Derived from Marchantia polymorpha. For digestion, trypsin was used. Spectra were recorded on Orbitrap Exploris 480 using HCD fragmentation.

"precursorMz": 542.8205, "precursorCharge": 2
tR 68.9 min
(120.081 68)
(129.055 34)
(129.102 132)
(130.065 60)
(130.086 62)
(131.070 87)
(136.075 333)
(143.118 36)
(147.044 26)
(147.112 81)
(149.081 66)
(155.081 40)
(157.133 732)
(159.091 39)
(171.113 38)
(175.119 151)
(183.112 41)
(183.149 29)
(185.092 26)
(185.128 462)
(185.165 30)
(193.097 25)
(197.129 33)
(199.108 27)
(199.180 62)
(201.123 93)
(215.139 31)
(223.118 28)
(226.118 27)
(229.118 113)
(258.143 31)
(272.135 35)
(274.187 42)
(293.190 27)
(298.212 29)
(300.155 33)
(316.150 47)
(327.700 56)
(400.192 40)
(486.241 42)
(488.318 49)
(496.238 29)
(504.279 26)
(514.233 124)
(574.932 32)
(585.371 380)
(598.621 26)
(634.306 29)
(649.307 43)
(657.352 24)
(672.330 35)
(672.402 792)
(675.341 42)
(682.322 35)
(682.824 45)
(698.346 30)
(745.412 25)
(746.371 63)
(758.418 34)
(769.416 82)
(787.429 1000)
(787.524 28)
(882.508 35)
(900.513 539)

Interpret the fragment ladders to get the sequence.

Precursor m/z 542.8205 at 2+ works out to 1083.626 Da neutral mass.

y fragments, read from the C-terminus, starting with one water and one proton (19.018):
y1 175.119: +156.101 = R
y2 274.187: +99.068 = V
y4 488.318: +214.131 = a gap consistent with L/I + T
y5 585.371: +97.053 = P
y6 672.402: +87.031 = S
y7 787.429: +115.027 = D
y8 900.513: +113.084 = L/I
Remaining mass between the last y ion and MH+: 184.12 = a gap consistent with A + L/I

Reading from the N-terminal end, the b series starts at a proton (1.007):
b2 185.128: +184.121 = a gap consistent with A + L/I
b3 298.212: +113.084 = L/I

Reading, N- to C-terminus: [gap 184.121]LDSP[gap 214.131]VR (unresolved stretches are given as masses). Mass does not tell L from I, so L stands for either.

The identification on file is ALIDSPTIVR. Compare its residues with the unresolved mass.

184.121: AL, 184.121 by calculation
214.131: TI, 214.132 by calculation
Peptide mass: 1083.629 Da (calculated).

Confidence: confident
Fragment ions: y1 +R = 175.119; y2 +V = 274.187; y4 +TI = 488.318; y5 +P = 585.371; y5^2 = 293.190; y6 +S = 672.402; y7 +D = 787.429; y8 +I = 900.513; b2 +AL = 185.128; b3 +I = 298.212; y6-H2O^2 = 327.700; y7-H2O = 769.416; y8-H2O = 882.508; a2 = 157.133; int PT-CO = 171.113; int SP = 185.092; int TI-H2O = 197.129; int PT = 199.108; int ID-CO = 201.123; int TI = 215.139; int ID = 229.118; int IDS = 316.150